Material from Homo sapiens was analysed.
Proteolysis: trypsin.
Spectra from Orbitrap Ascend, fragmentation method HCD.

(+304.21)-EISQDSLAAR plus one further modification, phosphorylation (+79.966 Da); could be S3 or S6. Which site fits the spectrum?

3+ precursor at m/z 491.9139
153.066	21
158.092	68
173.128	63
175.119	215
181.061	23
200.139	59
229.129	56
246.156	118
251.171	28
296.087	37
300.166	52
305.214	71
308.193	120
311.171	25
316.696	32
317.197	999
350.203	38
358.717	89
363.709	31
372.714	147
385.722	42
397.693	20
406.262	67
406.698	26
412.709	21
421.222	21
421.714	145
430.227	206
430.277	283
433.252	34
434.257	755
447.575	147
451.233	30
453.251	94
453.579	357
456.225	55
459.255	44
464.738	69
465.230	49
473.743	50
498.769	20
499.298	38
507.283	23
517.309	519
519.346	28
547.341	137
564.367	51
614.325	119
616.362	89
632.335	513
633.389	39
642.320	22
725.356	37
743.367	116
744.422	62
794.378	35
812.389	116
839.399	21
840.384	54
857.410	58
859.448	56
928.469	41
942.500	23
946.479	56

S3, not S6, is consistent with y_5 at 517.309 and y_6 at 632.335. Assigned site S3: (+304.21)-EIS(+79.97)QDSLAAR.

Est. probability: 99%
Labelled peaks: y_1-NH3 158.09 | y_1 175.12 | y_2-NH3 229.13 | y_2 246.16 | y_3-NH3 300.17 | intact tag 305.21 | y_3 317.20 | a_1 406.26 | y_4 430.28 | b_1 434.26 | parent-H3PO4+++ 459.26 | y_5-H2O 499.30 | y_5 517.31 | a_2 519.35 | b_2 547.34 | y_6-H2O 614.33 | b_3-H3PO4 616.36 | y_6 632.34 | y_7-NH3 743.37 | b_4-H3PO4 744.42 | b_5-H3PO4 859.45 | y_9-H3PO4 942.50 | b_6-H3PO4 946.48